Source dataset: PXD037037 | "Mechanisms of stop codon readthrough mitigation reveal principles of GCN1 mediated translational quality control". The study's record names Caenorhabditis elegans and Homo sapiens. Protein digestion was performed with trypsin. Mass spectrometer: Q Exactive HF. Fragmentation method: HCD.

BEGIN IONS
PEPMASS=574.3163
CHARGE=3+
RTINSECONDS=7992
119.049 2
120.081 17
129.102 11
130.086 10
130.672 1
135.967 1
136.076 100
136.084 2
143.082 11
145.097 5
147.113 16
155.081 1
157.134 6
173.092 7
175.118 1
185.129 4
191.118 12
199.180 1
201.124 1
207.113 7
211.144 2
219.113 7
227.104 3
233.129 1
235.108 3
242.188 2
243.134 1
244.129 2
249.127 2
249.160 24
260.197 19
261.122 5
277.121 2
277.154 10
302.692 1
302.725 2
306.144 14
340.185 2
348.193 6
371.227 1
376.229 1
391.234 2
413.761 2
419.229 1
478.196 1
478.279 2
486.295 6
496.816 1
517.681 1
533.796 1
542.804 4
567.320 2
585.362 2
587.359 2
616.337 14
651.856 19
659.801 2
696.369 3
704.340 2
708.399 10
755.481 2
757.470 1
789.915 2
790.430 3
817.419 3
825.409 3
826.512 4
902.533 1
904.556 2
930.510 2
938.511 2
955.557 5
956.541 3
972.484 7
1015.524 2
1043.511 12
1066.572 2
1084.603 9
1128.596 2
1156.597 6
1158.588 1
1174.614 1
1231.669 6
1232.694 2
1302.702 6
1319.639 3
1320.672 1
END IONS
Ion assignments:
136.076: imm Y
249.160: internal YL-CO
651.856: y11++
260.197: y2+
120.081: imm F
147.113: y1+
306.144: b3+
616.337: y10++
191.118: internal AF-CO
143.082: b2+
129.102: y1-H2O+
130.086: y1-NH3+
708.399: y12++
277.154: internal YL
1084.603: y9+
219.113: internal AF
207.113: internal AY-CO
348.193: internal AYL
1302.702: y11+
157.134: internal LA-CO
1231.669: y10+
486.295: y4+
955.557: y8+
826.512: y7+
185.129: internal LA
542.804: y9++
227.104: internal PE
235.108: internal AY
413.761: y7++
242.188: y2-H2O+
211.144: internal LP
755.481: y6+
391.234: a4+
478.279: y8++
340.185: internal LPE
419.229: b4+
533.796: y9-H2O++
243.134: internal EL
371.227: y3-H2O+
Assignment: AAYLAFEEARLPELK (99%)
Calculated mass: 1719.9196 Da | Error: +4.4 ppm | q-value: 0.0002 | Neutral mass: 1719.927 Da